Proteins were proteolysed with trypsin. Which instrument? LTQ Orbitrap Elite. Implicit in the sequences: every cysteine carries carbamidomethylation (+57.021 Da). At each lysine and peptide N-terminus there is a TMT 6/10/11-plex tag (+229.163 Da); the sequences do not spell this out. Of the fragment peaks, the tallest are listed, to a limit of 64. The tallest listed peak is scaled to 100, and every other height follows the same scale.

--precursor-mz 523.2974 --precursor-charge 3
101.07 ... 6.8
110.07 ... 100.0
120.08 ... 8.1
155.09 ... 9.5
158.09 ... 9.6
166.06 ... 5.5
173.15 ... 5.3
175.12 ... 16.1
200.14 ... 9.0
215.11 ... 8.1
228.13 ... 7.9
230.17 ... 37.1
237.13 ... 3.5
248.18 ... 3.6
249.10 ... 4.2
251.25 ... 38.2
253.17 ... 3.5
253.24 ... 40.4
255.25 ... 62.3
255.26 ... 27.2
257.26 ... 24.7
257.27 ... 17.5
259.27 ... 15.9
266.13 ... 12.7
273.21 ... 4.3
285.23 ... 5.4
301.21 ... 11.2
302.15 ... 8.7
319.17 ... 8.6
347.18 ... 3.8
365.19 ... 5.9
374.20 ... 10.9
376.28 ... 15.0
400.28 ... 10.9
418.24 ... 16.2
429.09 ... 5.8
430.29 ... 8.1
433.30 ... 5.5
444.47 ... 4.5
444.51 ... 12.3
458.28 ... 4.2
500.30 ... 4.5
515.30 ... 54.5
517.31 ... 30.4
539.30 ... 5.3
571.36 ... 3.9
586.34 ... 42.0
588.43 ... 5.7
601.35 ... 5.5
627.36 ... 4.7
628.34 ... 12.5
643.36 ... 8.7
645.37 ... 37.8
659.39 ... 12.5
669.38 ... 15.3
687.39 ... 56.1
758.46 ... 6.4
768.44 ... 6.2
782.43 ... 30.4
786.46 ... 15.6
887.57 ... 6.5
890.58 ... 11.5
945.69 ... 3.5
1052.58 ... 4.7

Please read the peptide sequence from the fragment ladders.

The precursor, m/z 523.2974 with charge state 3+, has neutral mass 1566.870 Da.

With water plus a proton (19.018) as the starting point, the y ladder from the C-terminus reads:
y1 175.12: +156.10 = R
y3 319.17: +144.05 = possibly G + S
y4 418.24: +99.07 = V
y5 517.31: +99.07 = V
y6 645.37: +128.06 = Q
y7 782.43: +137.06 = H
End of the y ladder to MH+: 785.45 = an unresolved gap

b ladder from the N-terminus, baseline proton = 1.007:
b1 301.21: +300.20 = A with the terminal +229.16
b2 400.28: +99.07 = V
b3 515.30: +115.02 = D
b4 586.34: +71.04 = A
b5 687.39: +101.05 = T
b6 786.46: +99.07 = V

Together the steps give AVDATVHQVV{144.05}R, with each open stretch written as its mass.

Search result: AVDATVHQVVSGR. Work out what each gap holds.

144.05 Da is SG, whose residues add up to 144.053.
Whole peptide: calculated 1566.868 Da, measured 1566.870.

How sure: 0.99
Labelled peaks: [(175.12, "y1"), (319.17, "y3"), (418.24, "y4"), (517.31, "y5"), (645.37, "y6"), (782.43, "y7"), (301.21, "b1"), (400.28, "b2"), (515.30, "b3"), (586.34, "b4"), (687.39, "b5"), (786.46, "b6"), (158.09, "y1-NH3"), (215.11, "y2-NH3"), (302.15, "y3-NH3"), (627.36, "y6-H2O"), (628.34, "y6-NH3"), (669.38, "b5-H2O"), (768.44, "b6-H2O"), (273.21, "a1"), (659.39, "a5"), (758.46, "a6"), (200.14, "internal QV-CO"), (228.13, "internal QV"), (237.13, "internal VH"), (266.13, "internal HQ"), (365.19, "internal VHQ"), (101.07, "immonium Q"), (110.07, "immonium H"), (230.17, "cleaved tag")]